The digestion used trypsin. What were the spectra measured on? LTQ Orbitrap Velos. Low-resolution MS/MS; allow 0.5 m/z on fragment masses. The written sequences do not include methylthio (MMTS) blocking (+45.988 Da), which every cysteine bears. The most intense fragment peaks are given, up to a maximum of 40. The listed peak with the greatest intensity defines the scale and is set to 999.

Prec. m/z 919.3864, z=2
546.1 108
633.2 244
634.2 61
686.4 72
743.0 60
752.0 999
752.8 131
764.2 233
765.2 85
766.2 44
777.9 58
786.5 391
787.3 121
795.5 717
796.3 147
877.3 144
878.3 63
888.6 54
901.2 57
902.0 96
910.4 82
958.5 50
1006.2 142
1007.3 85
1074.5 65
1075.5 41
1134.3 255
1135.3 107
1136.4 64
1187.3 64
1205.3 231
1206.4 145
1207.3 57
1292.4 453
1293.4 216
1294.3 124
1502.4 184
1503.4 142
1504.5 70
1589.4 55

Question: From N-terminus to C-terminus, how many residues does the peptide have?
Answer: 16 residues long.

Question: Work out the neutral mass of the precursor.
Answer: The value is 1836.758 Da, the product of (m/z − 1.00728) and 2.

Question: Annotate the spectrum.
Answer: 764.2 y6; 877.3 y7 +I; 1006.2 y8 +E; 1134.3 y9 +Q; 1205.3 y10 +A; 1292.4 y11 +S; 1502.4 y13 +PI; 752.0 y13++; 1589.4 y14 +S; 795.5 y14++; 546.1 b5; 633.2 b6 +S; 1074.5 b10; 786.5 y14-H2O++; 910.4 precursor-H2O++; 634.2 b6 isotope; 765.2 y6 isotope; 878.3 y7 isotope; 1007.3 y8 isotope; 1075.5 b10 isotope; 1135.3 y9 isotope; 1206.4 y10 isotope; 1293.4 y11 isotope; 1503.4 y13 isotope

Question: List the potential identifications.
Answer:
1) FTSPISAQEIMSCCTK - 0.99

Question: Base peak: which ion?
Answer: You are looking at y13++ at m/z 752.0, which corresponds to the last 13 residues (PISAQEIMSCCTK), charge 2+.

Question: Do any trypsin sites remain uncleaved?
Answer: Missed sites: 0.

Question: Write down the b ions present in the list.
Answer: b5, b6 and b10.